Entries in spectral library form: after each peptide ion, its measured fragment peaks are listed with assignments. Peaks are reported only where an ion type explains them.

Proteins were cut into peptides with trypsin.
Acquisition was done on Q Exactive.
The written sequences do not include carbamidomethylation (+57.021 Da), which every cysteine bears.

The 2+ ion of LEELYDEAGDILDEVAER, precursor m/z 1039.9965
102.0552(7) <Imm-E>
136.0761(27) <Imm-Y>
175.1198(23) <y1>
201.1224(2) <int DI-CO>
215.1401(52) <a2>
229.1184(2) <int DI>
231.0995(2) <int EE-CO>
241.0822(4) <int EE-H2O>
243.1342(100) <b2>
245.0765(9) <int DE>
249.1593(9) <int LY-CO>
259.0934(15) <int EE>
277.1550(4) <int LY>
279.0969(10) <int YD>
304.1625(7) <y2>
316.1142(3) <int DEA>
344.1822(3) <a3>
354.1672(8) <b3-H2O>
372.1770(72) <b3>
375.1989(14) <y3>
392.1827(4) <int LYD>
408.1420(4) <int YDE>
474.2660(16) <y4>
485.2613(3) <b4>
585.2975(4) <y5-H2O>
603.3110(55) <y5>
718.3329(14) <y6>
831.4238(20) <y7>
944.5035(49) <y8>
1059.5369(4) <y9>
1116.5576(63) <y10>
1187.5935(38) <y11>
1298.6218(4) <y12-H2O>
1299.6018(4) <y12-NH3>
1316.6431(19) <y12>
1431.6725(53) <y13>
1594.7251(21) <y14>
Confidence: confident, 99%

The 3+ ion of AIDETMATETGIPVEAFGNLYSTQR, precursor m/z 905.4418
101.0709(18) <Imm-Q>
102.0555(13) <Imm-E>
120.0814(50) <Imm-F>
136.0761(22) <Imm-Y>
157.1338(41) <a2>
169.1339(100) <int PV-CO>
175.1195(32) <y1>
185.1287(16) <b2>
197.1289(65) <int PV>
213.0877(20) <int ET-H2O>
228.1350(6) <int NL>
231.0974(6) <int ET>
245.0773(12) <int DE>
300.1552(15) <b3>
326.1717(59) <int PVE>
328.1145(14) <int DET-H2O>
346.1256(19) <int DET>
397.2111(27) <int PVEA>
404.2249(10) <y3>
473.2441(7) <y4-H2O>
491.2589(44) <y4>
643.2723(6) <b6-H2O>
654.3179(51) <y5>
767.4032(18) <y6>
881.4443(26) <y7>
938.4719(84) <y8>
1085.5383(71) <y9>
1156.5785(34) <y10>
1285.6218(53) <y11>
1384.6710(6) <y12>
1464.7083(5) <y13-NH3>
1481.7338(61) <y13>
Confidence: confident, 99%

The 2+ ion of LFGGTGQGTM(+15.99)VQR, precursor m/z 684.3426
101.0713(3) <Imm-Q>
120.0813(100) <Imm-F>
141.0667(2) <int GT-H2O>
159.0773(3) <int GT>
175.1194(25) <y1>
186.0881(4) <int GQ>
205.0970(4) <int FG>
216.0984(4) <int GGT>
233.1654(63) <a2>
249.0885(2) <int TM(+15.99)>
261.1595(10) <b2>
303.1779(12) <y2>
402.2454(10) <y3>
438.2125(2) <y8-NH3++>
485.2805(3) <y4-CH4SO>
549.2852(4) <y4>
586.3304(3) <y5-CH4SO>
643.3523(30) <y6-CH4SO>
650.3253(3) <y5>
707.3528(23) <y6>
828.4324(41) <y8-CH4SO>
892.4313(5) <y8>
929.4796(13) <y9-CH4SO>
986.5057(7) <y10-CH4SO>
1043.5229(56) <y11-CH4SO>
1107.5164(23) <y11>
1190.5934(5) <y12-CH4SO>
Confidence: confident, 99%

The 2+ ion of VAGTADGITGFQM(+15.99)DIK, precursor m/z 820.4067
120.0811(38) <Imm-F>
129.1021(20) <y1-H2O>
130.0865(23) <y1-NH3>
143.1180(72) <a2>
147.1126(22) <y1>
159.0769(32) <int GT>
171.1129(85) <b2>
173.0919(12) <int TA>
212.1031(45) <int AGT-H2O>
228.1344(24) <b3>
230.1138(17) <int AGT>
244.0930(12) <int ADG>
260.1970(36) <y2>
301.1528(20) <int AGTA>
311.1706(39) <b4-H2O>
329.1807(14) <b4>
345.1370(14) <int GTAD>
522.2646(17) <y4>
955.4494(100) <y8>
1061.5544(24) <y10-CH4SO>
1125.5474(20) <y10>
1240.5768(18) <y11>
Confidence: confident, 99%